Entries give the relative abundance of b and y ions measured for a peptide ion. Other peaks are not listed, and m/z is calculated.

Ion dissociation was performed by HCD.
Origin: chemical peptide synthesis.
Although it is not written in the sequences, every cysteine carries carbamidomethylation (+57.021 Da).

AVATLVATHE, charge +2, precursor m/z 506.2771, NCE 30
171.113 300 b2
242.150 130 b3
285.119 190 y2
335.182 30 y6++
343.198 90 b4
386.167 110 y3
456.282 60 b5
457.204 200 y4
556.273 999 y5
669.357 160 y6
770.404 170 y7
841.441 380 y8

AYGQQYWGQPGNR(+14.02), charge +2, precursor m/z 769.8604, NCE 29
189.135 60 y1
235.108 220 b2
292.129 80 b3
303.178 10 y2
360.199 40 y3
420.188 130 b4
457.252 999 y4
548.246 140 b5
560.270 20 y9++
585.310 110 y5
642.332 789 y6
711.310 90 b6
734.342 40 y12++
828.411 759 y7
897.389 70 b7
954.410 30 b8
991.474 609 y8
1082.469 50 b9
1119.533 310 y9
1247.592 10 y10
1304.613 110 y11

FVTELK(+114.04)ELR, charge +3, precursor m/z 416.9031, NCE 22
175.119 80 y1
247.144 270 b2
288.203 120 y2
330.195 90 y4++
348.192 30 b3
386.737 180 y5++
416.732 50 b6++
417.246 839 y3
451.259 30 y6++
477.234 30 b4
501.783 999 y7++
551.317 160 y8++
590.318 30 b5
659.383 140 y4
772.468 200 y5
901.510 30 y6

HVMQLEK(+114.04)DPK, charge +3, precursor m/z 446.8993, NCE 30
147.113 160 y1
237.135 240 b2
244.166 999 y2
248.620 20 b4++
368.175 130 b3
496.234 290 b4
548.266 40 b8++
601.330 120 y4
609.318 170 b5
730.373 90 y5
738.360 170 b6
843.457 30 y6

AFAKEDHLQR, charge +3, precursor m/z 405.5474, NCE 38
175.119 420 y1
219.113 190 b2
277.164 140 y4++
303.178 360 y2
334.677 70 y5++
399.199 40 y6++
416.262 549 y3
463.246 240 y7++
498.765 130 y8++
553.320 999 y4
662.314 10 b6
668.347 460 y5
797.390 669 y6
925.485 70 y7
996.522 20 y8

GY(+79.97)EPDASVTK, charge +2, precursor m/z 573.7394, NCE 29
147.113 30 y1
248.160 90 y2
301.058 589 b2
347.229 30 y3
359.193 40 y7++
430.101 430 b3
434.261 80 y4
505.298 110 y5
620.325 70 y6
713.218 10 b6
717.378 999 y7
846.420 210 y8

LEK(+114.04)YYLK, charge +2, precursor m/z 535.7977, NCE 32
147.113 679 y1
243.134 460 b2
260.197 410 y2
406.203 100 b5++
423.260 420 y3
485.272 240 b3
586.324 589 y4
648.335 100 b4
811.398 170 b5
828.461 999 y5
924.483 60 b6
957.504 679 y6

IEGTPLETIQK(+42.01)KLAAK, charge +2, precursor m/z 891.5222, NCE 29
147.113 90 y1
218.150 70 y2
243.134 500 b2
289.187 120 y3
300.155 110 b3
401.203 130 b4
402.271 70 y4
498.256 20 b5
530.366 80 y5
586.356 80 y10++
642.898 20 y11++
691.424 999 y12++
700.472 70 y6
741.948 120 y13++
770.459 220 y14++
828.530 100 y7
834.980 80 y15++
941.614 110 y8
1042.662 220 y9
1171.704 200 y10
1284.789 60 y11
1381.841 569 y12
1539.911 40 y14

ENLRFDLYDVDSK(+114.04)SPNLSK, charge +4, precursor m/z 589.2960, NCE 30
147.113 250 y1
234.145 300 y2
244.093 60 b2
279.666 120 y5++
347.229 90 y3
388.190 40 b6++
444.251 110 y7++
461.272 60 y4
487.767 290 y8++
527.270 50 y13+++
545.280 280 y9++
558.325 809 y5
583.777 50 b9++
594.815 250 y10++
645.357 999 y6
652.328 370 y11++
704.364 60 y17+++
733.860 290 y12++
742.378 70 y18+++
775.373 340 b6
790.402 80 y13++
887.495 160 y7
888.457 320 b7
974.527 220 y8
1089.553 260 y9
1166.548 100 b9

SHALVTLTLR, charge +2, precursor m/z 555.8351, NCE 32
175.119 70 y1
225.098 939 b2
288.203 10 y2
296.135 500 b3
389.251 20 y3
409.219 160 b4
502.335 50 y4
508.288 70 b5
512.319 190 y9++
603.382 260 y5
609.336 10 b6
702.451 340 y6
815.535 519 y7
886.572 999 y8